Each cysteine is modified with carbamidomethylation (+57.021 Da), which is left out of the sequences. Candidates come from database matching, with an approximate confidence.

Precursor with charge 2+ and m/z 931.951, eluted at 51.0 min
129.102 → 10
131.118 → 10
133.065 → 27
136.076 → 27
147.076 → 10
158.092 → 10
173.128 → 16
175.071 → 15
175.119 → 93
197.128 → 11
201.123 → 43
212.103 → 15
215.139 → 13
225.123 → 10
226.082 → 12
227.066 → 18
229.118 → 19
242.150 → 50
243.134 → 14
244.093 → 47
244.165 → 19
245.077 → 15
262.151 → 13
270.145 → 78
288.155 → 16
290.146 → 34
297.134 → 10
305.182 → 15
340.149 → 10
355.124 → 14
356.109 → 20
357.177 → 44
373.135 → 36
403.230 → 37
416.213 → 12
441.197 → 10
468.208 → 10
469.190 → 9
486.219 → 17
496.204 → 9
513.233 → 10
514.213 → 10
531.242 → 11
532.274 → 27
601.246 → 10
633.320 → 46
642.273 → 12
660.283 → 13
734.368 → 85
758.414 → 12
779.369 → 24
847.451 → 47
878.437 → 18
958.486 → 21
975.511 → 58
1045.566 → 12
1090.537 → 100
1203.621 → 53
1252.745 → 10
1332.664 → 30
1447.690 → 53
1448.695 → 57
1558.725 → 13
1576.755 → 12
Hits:
1. SSIQDEIN(+0.98)QLTTEIDR (confidence 99%)
Mods: deamidation on N8 | Elemental formula: C76H127N21O33 | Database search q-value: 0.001
Ion assignments:
a(2)+: 147.076
y(1)-NH3+: 158.092
internal SI-CO: 173.128
b(2)+: 175.071
y(1)+: 175.119
internal LT-H2O: 197.128
internal SI: 201.123
internal LT: 215.139
internal EI-H2O: 225.123
internal DE-H2O: 227.066
internal IN(+0.98): 229.118
internal IQ: 242.150
internal EI: 243.134
internal QD: 244.093
internal DE: 245.077
b(3)-H2O+: 270.145
b(3)+: 288.155
y(2)+: 290.146
internal QDE-H2O: 355.124
internal IQD: 357.177
internal QDE: 373.135
y(3)+: 403.230
b(4)+: 416.213
internal IQDE: 486.219
b(5)-H2O+: 513.233
b(5)-NH3+: 514.213
b(5)+: 531.242
y(4)+: 532.274
y(5)+: 633.320
b(6)-H2O+: 642.273
b(6)+: 660.283
y(6)+: 734.368
y(13)-H2O++: 779.369
y(7)+: 847.451
y(8)-NH3+: 958.486
y(8)+: 975.511
y(9)+: 1090.537
y(10)+: 1203.621
y(11)+: 1332.664
y(12)+: 1447.690
y(12)+ isotope: 1448.695
y(13)-NH3+: 1558.725

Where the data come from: The peptides result from digestion with trypsin. Setup: Q Exactive, HCD.